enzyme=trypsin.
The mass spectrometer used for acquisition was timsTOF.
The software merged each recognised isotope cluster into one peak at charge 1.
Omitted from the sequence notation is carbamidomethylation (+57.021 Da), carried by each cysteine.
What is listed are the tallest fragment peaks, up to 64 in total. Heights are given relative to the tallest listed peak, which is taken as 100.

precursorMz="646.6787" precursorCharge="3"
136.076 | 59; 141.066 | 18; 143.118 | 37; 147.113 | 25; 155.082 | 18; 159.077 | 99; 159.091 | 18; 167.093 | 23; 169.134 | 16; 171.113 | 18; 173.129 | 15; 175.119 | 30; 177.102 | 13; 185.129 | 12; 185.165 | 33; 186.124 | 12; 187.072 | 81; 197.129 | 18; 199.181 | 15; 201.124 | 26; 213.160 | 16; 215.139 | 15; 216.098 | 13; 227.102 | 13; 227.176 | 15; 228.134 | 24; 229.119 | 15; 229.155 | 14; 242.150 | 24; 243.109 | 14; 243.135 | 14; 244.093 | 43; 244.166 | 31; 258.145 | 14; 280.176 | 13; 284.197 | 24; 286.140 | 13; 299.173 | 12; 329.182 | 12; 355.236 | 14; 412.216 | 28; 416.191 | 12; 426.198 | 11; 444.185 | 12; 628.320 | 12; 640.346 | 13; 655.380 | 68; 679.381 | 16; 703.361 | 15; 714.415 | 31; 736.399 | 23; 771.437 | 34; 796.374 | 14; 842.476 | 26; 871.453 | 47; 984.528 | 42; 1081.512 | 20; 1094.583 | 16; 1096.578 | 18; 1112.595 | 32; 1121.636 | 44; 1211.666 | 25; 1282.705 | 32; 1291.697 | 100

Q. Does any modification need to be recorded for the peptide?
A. No modification to report.

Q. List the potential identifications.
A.
- DAGEGLLAVQITDPEGKPK 0.99

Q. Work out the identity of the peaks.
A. {"147.113": "y1", "159.077": "a2", "187.072": "b2", "216.098": "a3", "244.093": "b3", "244.166": "y2", "284.197": "int(GLL)", "299.173": "int(AVQ)", "355.236": "y3-NH3", "655.380": "y6", "871.453": "y8", "984.528": "y9", "1094.583": "y10-H2O", "1112.595": "y10", "1211.666": "y11", "1282.705": "y12"}

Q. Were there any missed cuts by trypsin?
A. Zero missed sites.

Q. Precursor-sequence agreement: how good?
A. The calculated m/z comes out at 646.6775, for an error of +1.9 ppm.

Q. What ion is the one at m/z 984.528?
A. m/z 984.528 is identified as y9, representing the last 9 residues (ITDPEGKPK), charge 1+.